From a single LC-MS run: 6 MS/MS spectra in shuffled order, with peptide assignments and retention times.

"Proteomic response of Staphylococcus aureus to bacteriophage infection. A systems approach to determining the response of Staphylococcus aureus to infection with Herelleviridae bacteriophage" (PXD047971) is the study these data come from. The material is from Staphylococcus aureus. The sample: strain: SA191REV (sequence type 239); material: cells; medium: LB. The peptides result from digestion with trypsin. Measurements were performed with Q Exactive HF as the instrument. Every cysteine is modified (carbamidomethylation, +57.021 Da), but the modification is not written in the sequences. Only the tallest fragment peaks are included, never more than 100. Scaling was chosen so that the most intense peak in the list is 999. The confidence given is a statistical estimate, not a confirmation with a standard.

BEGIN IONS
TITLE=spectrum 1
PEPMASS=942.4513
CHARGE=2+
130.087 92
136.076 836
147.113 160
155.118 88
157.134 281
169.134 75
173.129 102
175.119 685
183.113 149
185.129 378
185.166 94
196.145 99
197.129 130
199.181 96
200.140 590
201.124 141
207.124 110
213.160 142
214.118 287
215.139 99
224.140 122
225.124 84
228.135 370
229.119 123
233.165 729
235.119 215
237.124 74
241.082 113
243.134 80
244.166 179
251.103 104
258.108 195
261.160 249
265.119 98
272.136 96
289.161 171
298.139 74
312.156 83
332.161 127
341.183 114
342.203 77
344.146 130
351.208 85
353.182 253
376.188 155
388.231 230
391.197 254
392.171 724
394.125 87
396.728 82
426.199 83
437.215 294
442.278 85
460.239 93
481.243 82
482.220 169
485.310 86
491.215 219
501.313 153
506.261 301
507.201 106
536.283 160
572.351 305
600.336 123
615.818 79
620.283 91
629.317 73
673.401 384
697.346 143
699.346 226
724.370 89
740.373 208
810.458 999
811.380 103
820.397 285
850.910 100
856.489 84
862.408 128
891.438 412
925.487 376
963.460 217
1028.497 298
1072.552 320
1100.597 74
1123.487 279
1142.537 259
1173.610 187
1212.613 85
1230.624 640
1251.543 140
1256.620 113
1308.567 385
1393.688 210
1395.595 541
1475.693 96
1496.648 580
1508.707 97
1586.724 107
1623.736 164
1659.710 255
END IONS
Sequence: FLDDYGTFDHTALVNR - confident
Peak assignments: Imm-Y 136.076, y1 175.119, a2 233.165, b2 261.160, y2-17 272.136, y2 289.161, internal-LDD 344.146, b3 376.188, y3 388.231, internal-DDY 394.125, b4 491.215, y4 501.313, y5 572.351, y11(2+) 615.818, y6 673.401, y12(2+) 697.346, y7 810.458, y8 925.487, y9 1072.552, y10 1173.610, y11-18 1212.613, y11 1230.624, y12 1393.688, y13 1508.707, y14 1623.736
Elution time: 79.3 minutes

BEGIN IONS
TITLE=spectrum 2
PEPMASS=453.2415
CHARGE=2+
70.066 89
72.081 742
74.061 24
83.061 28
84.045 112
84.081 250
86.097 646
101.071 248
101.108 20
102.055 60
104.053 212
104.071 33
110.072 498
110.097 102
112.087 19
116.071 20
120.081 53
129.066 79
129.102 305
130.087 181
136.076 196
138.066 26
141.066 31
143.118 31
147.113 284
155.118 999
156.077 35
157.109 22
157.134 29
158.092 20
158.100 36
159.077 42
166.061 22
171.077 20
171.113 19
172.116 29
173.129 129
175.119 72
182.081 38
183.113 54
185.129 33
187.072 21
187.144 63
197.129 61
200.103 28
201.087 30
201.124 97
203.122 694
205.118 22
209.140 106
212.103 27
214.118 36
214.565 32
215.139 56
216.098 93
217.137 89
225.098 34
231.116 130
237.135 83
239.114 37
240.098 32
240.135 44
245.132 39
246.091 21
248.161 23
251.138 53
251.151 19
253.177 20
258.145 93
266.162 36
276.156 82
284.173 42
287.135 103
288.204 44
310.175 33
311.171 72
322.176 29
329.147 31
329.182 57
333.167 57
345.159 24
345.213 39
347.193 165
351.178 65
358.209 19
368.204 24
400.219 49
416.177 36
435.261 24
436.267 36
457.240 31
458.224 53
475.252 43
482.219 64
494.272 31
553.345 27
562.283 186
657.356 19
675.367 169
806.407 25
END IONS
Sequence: VMLSQAEK - confident
Peak assignments: Imm-V 72.081, Imm-E-18 84.045, Imm-K-17 84.081, Imm-L/I 86.097, Imm-Q 101.071, Imm-K 101.108, Imm-E 102.055, Imm-M 104.053, y1-18 129.102, y1-17 130.087, y1 147.113, a2 203.122, b2 231.116, y2-18 258.145, y2 276.156, internal-SQA 287.135, internal-QAE 329.147, y3-18 329.182, y3 347.193, internal-LSQA 400.219, internal-SQAE 416.177, y4-18 457.240, y4-17 458.224, y4 475.252, y5 562.283, y6-18 657.356, y6 675.367, y7 806.407
Elution time: 41.2 minutes

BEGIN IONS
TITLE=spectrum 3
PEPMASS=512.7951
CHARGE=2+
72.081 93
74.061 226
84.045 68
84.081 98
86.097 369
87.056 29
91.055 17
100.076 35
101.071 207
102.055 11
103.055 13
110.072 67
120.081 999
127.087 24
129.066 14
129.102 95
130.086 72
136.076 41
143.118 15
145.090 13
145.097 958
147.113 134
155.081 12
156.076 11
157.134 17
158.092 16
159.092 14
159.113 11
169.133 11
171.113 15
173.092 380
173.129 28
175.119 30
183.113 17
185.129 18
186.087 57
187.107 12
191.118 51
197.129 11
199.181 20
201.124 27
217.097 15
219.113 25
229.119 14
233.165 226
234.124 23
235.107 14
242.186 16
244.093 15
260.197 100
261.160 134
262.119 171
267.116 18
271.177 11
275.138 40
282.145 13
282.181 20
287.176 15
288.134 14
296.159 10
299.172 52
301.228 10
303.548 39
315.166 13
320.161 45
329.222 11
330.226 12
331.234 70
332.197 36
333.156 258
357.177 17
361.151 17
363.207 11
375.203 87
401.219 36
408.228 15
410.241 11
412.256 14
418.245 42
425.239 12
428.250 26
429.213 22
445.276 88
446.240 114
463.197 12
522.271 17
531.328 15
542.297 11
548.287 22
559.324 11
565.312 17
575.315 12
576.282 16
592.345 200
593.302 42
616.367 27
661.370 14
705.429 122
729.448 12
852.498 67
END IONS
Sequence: TAFLFNALK - confident
Peak assignments: a1 74.061, Imm-K-17 84.081, Imm-L/I 86.097, Imm-N 87.056, Imm-F 120.081, y1-18 129.102, y1-17 130.086, a2 145.097, y1 147.113, b2-18 155.081, internal-AL-28 157.134, internal-NA-28 158.092, b2 173.092, internal-AL 185.129, internal-NA 186.087, internal-AF-28 191.118, internal-AF 219.113, internal-FL-28 233.165, internal-FN-28 234.124, y2-18 242.186, y2 260.197, internal-FL 261.160, internal-FN 262.119, internal-NAL 299.172, b3 320.161, y3 331.234, internal-AFL 332.197, internal-FNA 333.156, internal-LFN 375.203, internal-FLF 408.228, y4-17 428.250, y4 445.276, internal-LFNA 446.240, internal-FLFN 522.271, y5-17 575.315, y5 592.345, y6 705.429, y7 852.498
Elution time: 89.6 minutes

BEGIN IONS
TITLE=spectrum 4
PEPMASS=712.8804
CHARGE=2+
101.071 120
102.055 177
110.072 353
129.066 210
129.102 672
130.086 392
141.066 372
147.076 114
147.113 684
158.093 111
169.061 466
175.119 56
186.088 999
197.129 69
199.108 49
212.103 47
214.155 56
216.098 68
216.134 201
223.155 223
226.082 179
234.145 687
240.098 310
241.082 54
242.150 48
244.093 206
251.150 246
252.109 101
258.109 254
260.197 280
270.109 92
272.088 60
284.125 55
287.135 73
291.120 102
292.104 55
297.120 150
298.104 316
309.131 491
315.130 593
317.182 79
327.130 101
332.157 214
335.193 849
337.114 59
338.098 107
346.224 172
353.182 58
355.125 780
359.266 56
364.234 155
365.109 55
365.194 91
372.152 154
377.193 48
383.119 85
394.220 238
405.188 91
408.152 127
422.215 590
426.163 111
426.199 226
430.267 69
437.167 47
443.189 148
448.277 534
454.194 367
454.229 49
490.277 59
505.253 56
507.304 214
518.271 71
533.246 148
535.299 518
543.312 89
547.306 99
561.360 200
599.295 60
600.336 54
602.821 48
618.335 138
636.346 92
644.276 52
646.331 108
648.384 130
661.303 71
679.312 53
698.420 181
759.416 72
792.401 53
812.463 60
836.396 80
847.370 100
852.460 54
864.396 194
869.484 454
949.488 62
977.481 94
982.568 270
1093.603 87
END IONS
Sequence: ANEQLGNHIITSK - confident
Peak assignments: Imm-Q 101.071, Imm-E 102.055, Imm-H 110.072, y1-18 129.102, y1-17 130.086, y1 147.113, a2 158.093, b2-17 169.061, b2 186.088, internal-QL-28 214.155, internal-NE-28 216.098, y2-18 216.134, internal-HI-28 223.155, internal-NE-18 226.082, y2 234.145, internal-EQ-18 240.098, internal-QL 242.150, internal-NE 244.093, internal-HI 251.150, internal-NH 252.109, internal-EQ 258.109, a3 287.135, b3-18 297.120, b3-17 298.104, internal-GNH 309.131, b3 315.130, y3-18 317.182, y3 335.193, internal-HII 364.234, internal-NHI 365.194, internal-NEQ 372.152, internal-LGNH 422.215, b4-17 426.163, y4-18 430.267, b4 443.189, y4 448.277, y10-17(2+) 547.306, y5 561.360, y6 698.420, y7 812.463, a8 836.396, b8-17 847.370, y8-17 852.460, b8 864.396, y8 869.484, a9 949.488, b9 977.481, y9 982.568, y10-17 1093.603
Elution time: 46.5 minutes

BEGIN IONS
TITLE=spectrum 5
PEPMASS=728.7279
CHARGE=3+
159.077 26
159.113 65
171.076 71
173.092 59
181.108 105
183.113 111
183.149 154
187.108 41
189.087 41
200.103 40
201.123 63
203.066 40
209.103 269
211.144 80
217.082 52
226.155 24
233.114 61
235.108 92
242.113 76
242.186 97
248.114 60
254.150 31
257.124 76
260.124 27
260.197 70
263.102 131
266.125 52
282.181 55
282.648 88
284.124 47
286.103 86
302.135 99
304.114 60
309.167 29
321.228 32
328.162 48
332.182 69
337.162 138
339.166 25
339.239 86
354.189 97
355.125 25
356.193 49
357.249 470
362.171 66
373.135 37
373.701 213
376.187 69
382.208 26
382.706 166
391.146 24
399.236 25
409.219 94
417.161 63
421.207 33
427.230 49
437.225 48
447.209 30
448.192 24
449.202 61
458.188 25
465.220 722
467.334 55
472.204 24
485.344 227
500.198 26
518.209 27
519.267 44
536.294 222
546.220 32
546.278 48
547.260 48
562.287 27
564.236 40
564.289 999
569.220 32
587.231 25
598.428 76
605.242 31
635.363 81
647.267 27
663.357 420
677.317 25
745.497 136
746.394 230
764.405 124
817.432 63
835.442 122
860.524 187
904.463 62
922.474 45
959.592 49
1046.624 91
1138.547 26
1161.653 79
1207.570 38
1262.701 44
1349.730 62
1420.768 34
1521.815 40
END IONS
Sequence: HAGAQVVTASTDSVDFLKPIK - confident
Peak assignments: internal-AS 159.077, internal-SV-28 159.113, internal-ST-18 171.076, internal-TA 173.092, a2 181.108, internal-VT-18 183.113, internal-PI-28 183.149, internal-SV 187.108, internal-ST 189.087, internal-AQ 200.103, internal-VT 201.123, internal-DS 203.066, b2 209.103, internal-PI 211.144, internal-TD 217.082, internal-KP 226.155, b5(2+) 233.114, internal-DF-28 235.108, internal-TAS-18 242.113, y2-18 242.186, b3-18 248.114, internal-GAQ 257.124, internal-TAS 260.124, y2 260.197, internal-DF 263.102, b3 266.125, b6(2+) 282.648, internal-DSV-18 284.124, internal-STD-18 286.103, internal-DSV 302.135, internal-STD 304.114, a4 309.167, internal-AGAQ 328.162, b7(2+) 332.182, b4 337.162, y3-18 339.239, internal-GAQV 356.193, y3 357.249, internal-VDF 362.171, b8-18(2+) 373.701, internal-DFL 376.187, b8(2+) 382.706, internal-STDS 391.146, b9-18(2+) 409.219, internal-DSVD 417.161, a5 437.225, b5-18 447.209, b5-17 448.192, internal-SVDF 449.202, b5 465.220, y4-18 467.334, y4 485.344, a6 536.294, b6-18 546.278, b6-17 547.260, b6 564.289, y5 598.428, a7 635.363, b7 663.357, y6 745.497, b8-18 746.394, b8 764.405, b9-18 817.432, b9 835.442, y7 860.524, b10-18 904.463, b10 922.474, y8 959.592, y9 1046.624, b12 1138.547, y10 1161.653, b13-18 1207.570, y11 1262.701, y12 1349.730, y13 1420.768, y14 1521.815
Elution time: 73.6 minutes

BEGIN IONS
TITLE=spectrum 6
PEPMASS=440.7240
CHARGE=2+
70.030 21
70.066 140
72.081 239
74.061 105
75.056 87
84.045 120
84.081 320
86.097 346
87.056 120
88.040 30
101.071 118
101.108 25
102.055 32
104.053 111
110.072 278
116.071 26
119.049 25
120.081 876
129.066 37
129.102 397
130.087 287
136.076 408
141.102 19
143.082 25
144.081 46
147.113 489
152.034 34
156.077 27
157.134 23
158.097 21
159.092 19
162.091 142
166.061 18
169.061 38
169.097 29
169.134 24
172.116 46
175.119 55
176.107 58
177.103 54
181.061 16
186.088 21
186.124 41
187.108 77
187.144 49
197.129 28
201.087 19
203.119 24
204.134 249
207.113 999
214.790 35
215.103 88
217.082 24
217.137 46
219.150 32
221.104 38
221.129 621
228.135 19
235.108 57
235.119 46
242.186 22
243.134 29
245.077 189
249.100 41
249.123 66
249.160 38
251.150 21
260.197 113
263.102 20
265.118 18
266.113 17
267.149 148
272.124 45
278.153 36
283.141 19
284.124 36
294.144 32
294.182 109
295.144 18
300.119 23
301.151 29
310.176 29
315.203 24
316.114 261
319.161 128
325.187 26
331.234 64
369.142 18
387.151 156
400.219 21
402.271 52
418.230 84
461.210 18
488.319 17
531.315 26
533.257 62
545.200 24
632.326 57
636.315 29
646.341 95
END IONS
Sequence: SFDEAALK - confident
Peak assignments: Imm-E-18 84.045, Imm-K-17 84.081, Imm-L/I 86.097, Imm-D 88.040, Imm-K 101.108, Imm-E 102.055, Imm-F 120.081, y1-18 129.102, y1-17 130.087, y1 147.113, a2 207.113, b2 235.108, y2-18 242.186, y2 260.197, internal-EAA 272.124, internal-DEA 316.114, y3 331.234, internal-DEAA 387.151, y4 402.271, y5 531.315, y6 646.341
Elution time: 52.1 minutes